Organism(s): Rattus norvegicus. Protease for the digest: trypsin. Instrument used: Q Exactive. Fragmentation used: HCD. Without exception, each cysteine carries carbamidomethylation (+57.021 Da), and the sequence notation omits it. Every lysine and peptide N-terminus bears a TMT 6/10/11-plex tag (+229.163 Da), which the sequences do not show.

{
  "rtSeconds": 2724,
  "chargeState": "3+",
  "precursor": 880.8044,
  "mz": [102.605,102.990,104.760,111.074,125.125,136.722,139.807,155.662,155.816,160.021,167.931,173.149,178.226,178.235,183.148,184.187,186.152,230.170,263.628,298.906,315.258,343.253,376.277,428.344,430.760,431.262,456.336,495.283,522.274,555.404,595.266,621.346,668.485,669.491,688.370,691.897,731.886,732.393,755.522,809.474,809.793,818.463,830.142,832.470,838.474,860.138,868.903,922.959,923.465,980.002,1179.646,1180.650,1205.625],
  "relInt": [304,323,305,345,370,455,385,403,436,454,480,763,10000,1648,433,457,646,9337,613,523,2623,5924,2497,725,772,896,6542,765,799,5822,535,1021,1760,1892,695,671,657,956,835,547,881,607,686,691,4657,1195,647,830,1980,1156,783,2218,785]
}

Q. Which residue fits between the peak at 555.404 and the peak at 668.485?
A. Observed 113.081, residue mass 113.084, matched to leucine or isoleucine (L/I).

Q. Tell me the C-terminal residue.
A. Lysine, i.e. K.

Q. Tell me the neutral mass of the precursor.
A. 2639.391 Da, from (m/z − 1.00728) × 3.

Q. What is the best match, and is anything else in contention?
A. LIVISM(ox)M(ox)ESGLSEEEAQRK
Confidence in the match: 0.99
Other candidates: n/a

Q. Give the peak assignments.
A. [(230.170, "tag ion"), (315.258, "a1"), (343.253, "b1"), (376.277, "y1"), (428.344, "a2"), (430.760, "y5(2+)"), (456.336, "b2"), (495.283, "y6(2+)"), (555.404, "b3"), (668.485, "b4"), (688.370, "y10(2+)"), (731.886, "y11(2+)"), (732.393, "y11(2+) M+1"), (755.522, "b5"), (1205.625, "y8")]

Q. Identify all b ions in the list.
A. b1, b2, b3, b4 and b5.